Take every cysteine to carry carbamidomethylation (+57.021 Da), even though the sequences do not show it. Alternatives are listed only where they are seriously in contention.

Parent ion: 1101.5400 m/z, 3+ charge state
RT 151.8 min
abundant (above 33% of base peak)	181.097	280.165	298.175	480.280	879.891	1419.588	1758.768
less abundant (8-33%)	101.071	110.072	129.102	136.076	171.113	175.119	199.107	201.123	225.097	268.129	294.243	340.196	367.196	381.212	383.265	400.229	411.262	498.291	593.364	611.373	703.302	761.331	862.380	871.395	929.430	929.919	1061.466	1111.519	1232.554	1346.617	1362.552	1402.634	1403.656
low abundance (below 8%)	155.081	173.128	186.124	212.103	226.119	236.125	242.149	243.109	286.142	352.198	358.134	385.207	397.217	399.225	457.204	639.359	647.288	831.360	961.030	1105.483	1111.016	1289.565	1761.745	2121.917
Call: LSPTVILDN(deam)QVTYVPGGKGPCGWTGGSCPQR - 55%; or LSPTVILDNQ(deam)VTYVPGGKGPCGWTGGSCPQR - 35%; or LSPTVILDNQVTYVPGGKGPCGWTGGSCPQR via the M+1 peak - 5%
Assignments (top candidate):
imm(Q) 101.071
imm(Y) 136.076
internal-PG 155.081
internal-PT-CO 171.113
a2 173.128
y1 175.119
internal-PT-H2O 181.097
internal-GK 186.124
internal-PT 199.107
b2 201.123
internal-PGG 212.103
internal-PQ 226.119
b3-H2O 280.165
b3 298.175
internal-PGGK 340.196
b4-H2O 381.212
internal-SPTV 385.207
internal-PGGKG 397.217
b4 399.225
y3 400.229
internal-PTVI 411.262
b5-H2O 480.280
b5 498.291
b6-H2O 593.364
b6 611.373
y5 647.288
y7 761.331
y16++ 831.360
y8 862.380
y17++ 879.891
y18++ 929.430
y20++ 1061.466
y10 1105.483
y21++ 1111.016
y23++ 1232.554
y25++ 1346.617
y12 1362.552
y13 1419.588
y17 1758.768
y20 2121.917

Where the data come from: This one is from Homo sapiens. Experimental condition: material: peripheral blood mononuclear cells; treatment: inflammatory stimulation; extract: nuclear proteins; method: Q Exactive LC-MS/MS. Enzymatic digestion was performed using trypsin. The fragments were produced by HCD.